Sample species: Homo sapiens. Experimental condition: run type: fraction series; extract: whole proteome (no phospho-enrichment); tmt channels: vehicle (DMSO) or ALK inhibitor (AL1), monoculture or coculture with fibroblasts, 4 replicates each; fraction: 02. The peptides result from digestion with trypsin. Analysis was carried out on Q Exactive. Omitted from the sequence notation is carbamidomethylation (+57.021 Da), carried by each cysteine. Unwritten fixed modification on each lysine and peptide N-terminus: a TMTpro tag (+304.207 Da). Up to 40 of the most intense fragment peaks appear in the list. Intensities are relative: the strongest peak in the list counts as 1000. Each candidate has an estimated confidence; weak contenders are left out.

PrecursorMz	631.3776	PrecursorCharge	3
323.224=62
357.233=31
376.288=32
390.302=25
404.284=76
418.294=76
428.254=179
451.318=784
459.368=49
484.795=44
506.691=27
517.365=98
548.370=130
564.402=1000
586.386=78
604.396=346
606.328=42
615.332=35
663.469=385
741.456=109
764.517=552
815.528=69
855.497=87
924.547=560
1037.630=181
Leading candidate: VLSHNLCTVLK - 90%
Molecular formula: C72[13C]14H148N18[15N]4O22S | Calculated monoisotopic mass: 1891.1210 Da | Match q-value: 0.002 | Protein's organism: Homo sapiens
Ions assigned: y2 (564.402); y1 (451.318); y5 (924.547); y4 (764.517); y3 (663.469); b3 (604.396); y6 (1037.630); b5^2 (428.254); b4 (741.456); b2 (517.365); b5 (855.497); b3-H2O (586.386); b1 (404.284); b6^2 (484.795); b8-H2O^2 (606.328); b8^2 (615.332); a1 (376.288)